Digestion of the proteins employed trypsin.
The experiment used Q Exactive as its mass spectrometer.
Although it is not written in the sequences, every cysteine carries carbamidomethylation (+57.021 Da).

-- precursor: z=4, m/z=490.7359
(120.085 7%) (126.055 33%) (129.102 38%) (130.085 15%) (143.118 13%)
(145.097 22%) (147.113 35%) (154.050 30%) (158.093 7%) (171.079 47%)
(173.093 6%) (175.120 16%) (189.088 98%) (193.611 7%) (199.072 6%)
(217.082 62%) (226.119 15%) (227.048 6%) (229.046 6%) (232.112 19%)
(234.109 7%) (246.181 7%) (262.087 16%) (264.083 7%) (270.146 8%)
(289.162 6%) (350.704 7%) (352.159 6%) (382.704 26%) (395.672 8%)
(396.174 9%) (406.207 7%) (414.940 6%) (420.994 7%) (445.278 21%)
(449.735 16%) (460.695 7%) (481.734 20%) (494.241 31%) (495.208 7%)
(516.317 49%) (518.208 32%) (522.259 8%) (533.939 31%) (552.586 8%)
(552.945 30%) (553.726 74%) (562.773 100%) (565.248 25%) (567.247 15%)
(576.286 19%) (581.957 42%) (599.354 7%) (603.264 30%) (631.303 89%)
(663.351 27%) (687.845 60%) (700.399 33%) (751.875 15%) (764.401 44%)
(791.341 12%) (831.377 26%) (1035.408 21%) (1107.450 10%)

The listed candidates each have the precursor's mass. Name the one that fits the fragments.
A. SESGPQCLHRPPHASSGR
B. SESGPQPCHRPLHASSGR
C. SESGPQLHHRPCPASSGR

SESGPQLHHRPCPASSGR, choice C.

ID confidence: confident
Assigned peaks: {"158.093": "y1-NH3", "175.120": "y1", "189.088": "a2", "199.072": "b2-H2O", "217.082": "b2", "226.119": "internal-PQ", "406.207": "y4", "494.241": "y9 2+", "533.939": "y14 3+", "552.945": "y15 3+", "562.773": "y10 2+", "581.957": "y16 3+", "631.303": "y11 2+", "687.845": "y12 2+", "751.875": "y13 2+", "831.377": "y8"}